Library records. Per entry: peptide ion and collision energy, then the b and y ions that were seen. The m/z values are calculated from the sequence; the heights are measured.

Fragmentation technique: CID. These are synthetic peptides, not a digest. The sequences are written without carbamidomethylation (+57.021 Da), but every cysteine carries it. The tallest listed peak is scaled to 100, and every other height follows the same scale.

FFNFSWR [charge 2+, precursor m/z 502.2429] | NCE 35
856.410 6 (y6)
829.367 3 (b6)
709.342 100 (y5)
643.287 7 (b5)
595.299 35 (y4)
556.255 8 (b4)
448.230 43 (y3)
409.187 15 (b3)
361.198 6 (y2)
355.174 5 (y5^2)
298.153 2 (y4^2)
295.144 29 (b2)
175.119 6 (y1)

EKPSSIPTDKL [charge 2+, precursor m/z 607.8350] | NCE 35
1085.620 1 (y10)
1083.568 1 (b10)
957.525 100 (y9)
955.473 7 (b9)
860.472 3 (y8)
840.446 1 (b8)
773.440 3 (y7)
739.398 1 (b7)
686.408 4 (y6)
642.346 10 (b6)
573.324 50 (y5)
543.314 11 (y10^2)
542.288 11 (b10^2)
529.262 1 (b5)
479.266 16 (y9^2)
478.240 1 (b9^2)
476.271 1 (y4)
442.230 14 (b4)
387.224 1 (y7^2)
375.224 1 (y3)
370.203 1 (b7^2)
355.198 1 (b3)
287.166 1 (y5^2)
265.134 1 (b5^2)
260.197 6 (y2)
258.145 2 (b2)

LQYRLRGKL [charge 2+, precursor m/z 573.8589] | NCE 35
1033.626 1 (y8)
1015.616 1 (b8)
905.568 1 (y7)
887.521 1 (b7)
830.500 2 (b6)
742.505 1 (y6)
674.398 1 (b5)
586.404 2 (y5)
561.314 3 (b4)
517.317 55 (y8^2)
508.312 100 (b8^2)
473.319 2 (y4)
453.288 16 (y7^2)
444.264 4 (b7^2)
415.753 5 (b6^2)
405.213 1 (b3)
317.218 2 (y3)
293.705 1 (y5^2)
281.161 1 (b4^2)
260.197 1 (y2)
242.150 3 (b2)
237.163 1 (y4^2)

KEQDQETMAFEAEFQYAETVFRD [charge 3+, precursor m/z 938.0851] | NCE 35
1975.838 1 (b16)
1751.791 1 (y14)
1684.716 2 (b14)
1604.723 1 (y13)
1537.647 6 (b13)
1475.680 4 (y12)
1408.605 7 (b12)
1404.643 6 (y11)
1342.577 4 (y22^2)
1337.568 8 (b11)
1275.600 11 (y10)
1208.525 11 (b10)
1156.512 1 (y19^2)
1138.986 71 (b19^2)
1128.532 21 (y9)
1092.483 3 (y18^2)
1088.462 100 (b18^2)
1061.457 12 (b9)
1027.962 4 (y17^2)
1023.941 82 (b17^2)
1000.473 47 (y8)
990.420 23 (b8)
988.423 59 (b16^2)
977.438 5 (y16^2)
911.918 34 (y15^2)
906.891 52 (b15^2)
876.399 9 (y14^2)
859.379 10 (b7)
842.862 21 (b14^2)
837.410 49 (y7)
802.865 6 (y13^2)
769.327 41 (b13^2)
766.373 47 (y6)
758.332 9 (b6)
738.344 2 (y12^2)
669.288 14 (b11^2)
638.304 32 (y10^2)
637.330 59 (y5)
629.289 7 (b5)
536.283 28 (y4)
531.232 2 (b9^2)
501.230 5 (b4)
437.214 63 (y3)
430.193 1 (b7^2)
419.209 1 (y7^2)
386.203 3 (b3)
319.169 1 (y5^2)
315.148 2 (b5^2)
290.146 11 (y2)
268.645 1 (y4^2)

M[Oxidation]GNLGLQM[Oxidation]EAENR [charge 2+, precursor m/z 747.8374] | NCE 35
1347.632 2 (y12)
1320.556 6 (b12)
1290.611 1 (y11)
1206.513 7 (b11)
1176.568 14 (y10)
1077.470 5 (b10)
1063.484 48 (y9)
1006.462 15 (y8)
1006.433 15 (b9)
893.378 29 (y7)
877.391 5 (b8)
765.320 22 (y6)
730.355 100 (b7)
674.320 8 (y12^2)
645.809 7 (y11^2)
618.284 19 (y5)
602.297 24 (b6)
588.788 10 (y10^2)
532.245 2 (y9^2)
489.242 13 (y4)
489.213 13 (b5)
447.193 2 (y7^2)
432.191 10 (b4)
418.204 10 (y3)
383.163 3 (y6^2)
319.107 10 (b3)
289.162 10 (y2)